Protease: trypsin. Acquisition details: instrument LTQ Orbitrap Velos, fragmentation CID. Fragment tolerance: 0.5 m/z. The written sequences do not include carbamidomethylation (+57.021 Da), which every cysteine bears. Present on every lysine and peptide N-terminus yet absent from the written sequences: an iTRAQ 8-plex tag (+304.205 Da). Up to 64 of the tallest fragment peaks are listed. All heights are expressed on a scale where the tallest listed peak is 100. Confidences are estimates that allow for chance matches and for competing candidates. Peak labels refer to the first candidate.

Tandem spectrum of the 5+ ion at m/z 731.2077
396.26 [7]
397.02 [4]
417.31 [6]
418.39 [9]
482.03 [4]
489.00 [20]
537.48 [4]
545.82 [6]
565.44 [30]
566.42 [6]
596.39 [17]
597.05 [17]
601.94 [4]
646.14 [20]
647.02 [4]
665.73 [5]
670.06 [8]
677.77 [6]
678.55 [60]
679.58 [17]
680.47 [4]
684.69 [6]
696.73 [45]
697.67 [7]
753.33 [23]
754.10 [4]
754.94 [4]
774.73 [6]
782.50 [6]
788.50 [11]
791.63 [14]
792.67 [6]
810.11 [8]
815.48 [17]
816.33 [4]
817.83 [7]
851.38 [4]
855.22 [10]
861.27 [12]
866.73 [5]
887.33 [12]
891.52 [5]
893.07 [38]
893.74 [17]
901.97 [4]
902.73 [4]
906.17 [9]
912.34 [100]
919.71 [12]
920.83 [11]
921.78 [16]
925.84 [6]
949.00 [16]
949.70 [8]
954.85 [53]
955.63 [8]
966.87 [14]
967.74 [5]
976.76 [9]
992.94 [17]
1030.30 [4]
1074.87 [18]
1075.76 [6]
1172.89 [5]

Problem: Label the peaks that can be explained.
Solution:
* 678.55 = b3
* 954.85 = y22+++
* 696.73 = y9++
* 893.07 = y20+++ or b13-H2O++
* 565.44 = b2
* 753.33 = y10++
* 646.14 = y8++
* 489.00 = b6++
* 1074.87 = b16++
* 596.39 = y7++
* 679.58 = b3 M+1
* 791.63 = b4
* 966.87 = b14++
* 919.71 = b5
* 861.27 = y12++
* 418.39 = b1
* 976.76 = b6
* 925.84 = y13++
* 792.67 = b4 M+1
* 566.42 = b2 M+1
* 417.31 = y3
* 866.73 = b12++
* 482.03 = y5++

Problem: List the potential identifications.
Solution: LFILQGPEEDREAESELTVTQLKELR (high)

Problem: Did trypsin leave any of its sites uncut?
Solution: Missed after R11 and K23; count 2.

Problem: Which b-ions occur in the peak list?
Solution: b1, b2, b3, b4, b5, b6, b12, b14 and b16.

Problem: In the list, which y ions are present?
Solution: y3, y5, y7, y8, y9, y10, y12, y13 and y22.

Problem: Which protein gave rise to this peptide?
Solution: Solute carrier family 4 member 1 adaptor protein (Slc4a1ap, A0A8I6A1K0, Rattus norvegicus), residues 217 to 242.